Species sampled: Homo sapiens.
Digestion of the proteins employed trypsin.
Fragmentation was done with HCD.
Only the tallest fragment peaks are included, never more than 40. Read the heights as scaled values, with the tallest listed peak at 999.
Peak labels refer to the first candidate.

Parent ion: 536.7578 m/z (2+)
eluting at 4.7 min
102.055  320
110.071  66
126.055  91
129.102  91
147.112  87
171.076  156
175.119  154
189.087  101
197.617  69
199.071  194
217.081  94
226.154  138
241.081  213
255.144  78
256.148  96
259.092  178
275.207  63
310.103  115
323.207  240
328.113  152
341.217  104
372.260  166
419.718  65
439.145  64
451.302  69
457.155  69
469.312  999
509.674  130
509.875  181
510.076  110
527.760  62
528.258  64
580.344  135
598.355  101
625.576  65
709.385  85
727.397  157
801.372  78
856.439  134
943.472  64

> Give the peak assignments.
102.055,a1
129.102,y1-H2O
147.112,y1
189.087,a2
199.071,b2-H2O
217.081,b2
226.154,internal PK
241.081,internal EE-H2O
259.092,internal EE
275.207,y2
323.207,internal PPK
328.113,b3-H2O
372.260,y3
419.718,y7-H2O²⁺
451.302,y4-H2O
457.155,b4-H2O
469.312,y4
527.760,parent-H2O²⁺
528.258,parent-H2O²⁺ isotope
580.344,y5-H2O
598.355,y5
709.385,y6-H2O
727.397,y6
856.439,y7
943.472,y8

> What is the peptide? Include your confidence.
ESEEEPPKK 0.99

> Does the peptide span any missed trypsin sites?
No cut occurred after K8, so the count is 1.

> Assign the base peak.
m/z 469.312, ion y4, the last 4 residues (PPKK), charge 1+.